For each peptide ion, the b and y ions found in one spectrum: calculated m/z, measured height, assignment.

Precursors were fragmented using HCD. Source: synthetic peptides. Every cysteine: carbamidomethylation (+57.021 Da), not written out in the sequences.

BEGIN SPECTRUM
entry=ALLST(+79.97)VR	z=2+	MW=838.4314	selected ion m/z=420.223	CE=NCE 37
# MZ;Rel. Int.;ion
175.119;999;y1
185.128;599;b2
274.187;739;y2
542.233;140;y4
655.317;130;y5
END SPECTRUM

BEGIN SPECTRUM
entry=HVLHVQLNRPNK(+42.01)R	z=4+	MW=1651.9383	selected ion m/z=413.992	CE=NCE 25
# MZ;Rel. Int.;ion
237.135;10;b2
244.142;50;b4++
293.677;20;b5++
350.219;10;b3
357.706;20;b6++
389.563;20;y9+++
413.736;140;y6++
414.248;999;b7++
435.250;20;y10+++
470.278;100;y7++
471.269;20;b8++
472.944;30;y11+++
487.278;60;b4
505.967;40;y12+++
534.307;180;y8++
556.320;20;y4
583.841;70;y9++
END SPECTRUM

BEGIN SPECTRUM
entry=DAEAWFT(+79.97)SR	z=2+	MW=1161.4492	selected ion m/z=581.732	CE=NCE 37
# MZ;Rel. Int.;ion
175.119;370;y1
187.071;999;b2
262.151;340;y2
316.114;579;b3
387.151;110;b4
776.313;90;y5
END SPECTRUM

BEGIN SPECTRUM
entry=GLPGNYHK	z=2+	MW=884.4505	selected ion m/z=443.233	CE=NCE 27
# MZ;Rel. Int.;ion
147.113;40;y1
171.113;60;b2
284.172;30;y2
358.180;999;y6++
447.235;10;y3
561.278;20;y4
618.299;100;y5
715.352;340;y6
END SPECTRUM